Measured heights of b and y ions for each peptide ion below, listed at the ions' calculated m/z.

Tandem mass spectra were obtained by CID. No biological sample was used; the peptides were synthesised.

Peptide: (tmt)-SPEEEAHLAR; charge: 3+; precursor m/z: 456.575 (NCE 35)
(175.119,13)(y1)  (246.156,29)(y2)  (248.653,69)(y4++)  (284.172,62)(y5++)  (317.202,18)(b1)  (348.693,19)(y6++)  (359.240,91)(y3)  (413.214,37)(y7++)
(414.255,5)(b2)  (496.299,100)(y4)  (505.243,42)(b7++)  (526.262,14)(y9++)  (543.298,77)(b3)  (561.785,23)(b8++)  (567.336,45)(y5)  (597.304,16)(b9++)
(672.340,57)(b4)  (696.379,14)(y6)  (801.383,46)(b5)  (825.421,6)(y7)  (872.420,38)(b6)

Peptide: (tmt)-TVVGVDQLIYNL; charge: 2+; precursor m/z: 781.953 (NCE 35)
(246.145,6)(y2)  (409.208,34)(y3)  (430.286,6)(b2)  (529.355,13)(b3)  (586.376,2)(b4)  (635.376,4)(y5)  (685.445,32)(b5)  (763.435,4)(y6)
(800.472,6)(b6)  (878.462,11)(y7)  (928.530,19)(b7)  (1034.552,6)(y9)  (1041.614,45)(b8)  (1133.620,4)(y10)  (1154.698,100)(b9)  (1317.762,26)(b10)

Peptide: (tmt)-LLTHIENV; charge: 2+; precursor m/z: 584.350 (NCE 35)
(232.129,3)(y2)  (343.254,7)(b1)  (347.726,14)(b4++)  (356.685,1)(y6++)  (361.172,3)(y3)  (404.268,13)(b5++)  (456.338,8)(b2)  (468.789,36)(b6++)
(474.256,2)(y4)  (525.811,100)(b7++)  (557.386,6)(b3)  (611.315,2)(y5)  (694.445,18)(b4)  (807.529,20)(b5)  (936.572,5)(b6)

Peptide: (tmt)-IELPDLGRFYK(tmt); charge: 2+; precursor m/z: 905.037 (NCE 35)
(343.254,12)(b1)  (376.276,7)(y1)  (472.297,42)(b2)  (506.811,21)(y6++)  (539.339,5)(y2)  (562.337,3)(b8++)  (564.324,2)(y7++)  (585.381,27)(b3)
(612.851,5)(y8++)  (635.871,1)(b9++)  (669.393,30)(y9++)  (682.434,3)(b4)  (686.407,10)(y3)  (717.403,4)(b10++)  (733.914,2)(y10++)  (797.461,72)(b5)
(910.545,2)(b6)  (967.566,1)(b7)  (1012.614,100)(y6)  (1123.667,3)(b8)  (1127.641,3)(y7)  (1224.694,39)(y8)  (1270.736,1)(b9)  (1337.778,14)(y9)
(1433.799,3)(b10)  (1466.820,11)(y10)

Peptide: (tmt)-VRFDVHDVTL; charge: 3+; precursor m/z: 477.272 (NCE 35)
(233.150,16)(y2)  (374.221,4)(b4++)  (399.703,25)(y7++)  (492.285,7)(b6++)  (549.798,29)(b7++)  (599.333,100)(b8++)  (649.856,16)(b9++)

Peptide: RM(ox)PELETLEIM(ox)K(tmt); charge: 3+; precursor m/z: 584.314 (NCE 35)
(262.159,6)(y2++)  (304.144,3)(b2)  (318.701,28)(y3++)  (322.165,1)(b5++)  (376.276,56)(y1)  (383.223,12)(y4++)  (386.687,2)(b6++)  (437.210,8)(b7++)
(439.765,8)(y5++)  (490.288,8)(y6++)  (493.752,26)(b8++)  (523.311,100)(y2)  (530.239,10)(b4)  (554.810,8)(y7++)  (558.274,65)(b9++)  (611.352,2)(y8++)
(614.816,99)(b10++)  (636.395,34)(y3)  (643.323,5)(b5)  (675.873,4)(y9++)  (688.333,47)(b11++)  (724.399,7)(y10++)  (765.438,17)(y4)  (772.366,8)(b6)
(797.917,26)(y11++)  (873.413,10)(b7)  (878.522,1)(y5)  (986.498,10)(b8)  (1115.540,20)(b9)  (1228.624,2)(b10)

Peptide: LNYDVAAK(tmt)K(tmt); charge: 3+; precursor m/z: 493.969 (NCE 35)
(228.134,19)(b2)  (367.270,23)(y2++)  (376.276,31)(y1)  (391.198,9)(b3)  (402.789,43)(y3++)  (438.308,100)(y4++)  (487.842,34)(y5++)  (506.225,6)(b4)
(545.355,63)(y6++)  (552.816,19)(b8++)  (605.293,22)(b5)  (626.887,78)(y7++)  (676.330,8)(b6)  (683.908,8)(y8++)  (747.367,3)(b7)

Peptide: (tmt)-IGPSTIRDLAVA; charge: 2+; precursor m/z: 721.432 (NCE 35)
(343.254,21)(b1)  (400.276,13)(b2)  (477.800,8)(b7++)  (535.314,84)(b8++)  (584.361,5)(b4)  (591.856,15)(b9++)  (627.374,100)(b10++)  (644.373,4)(y6)
(676.909,93)(b11++)  (685.408,34)(b5)  (757.457,3)(y7)  (798.492,10)(b6)  (858.504,3)(y8)  (945.536,2)(y9)  (954.593,1)(b7)  (1042.589,21)(y10)
(1069.620,1)(b8)  (1099.611,65)(y11)  (1182.704,1)(b9)  (1253.741,6)(b10)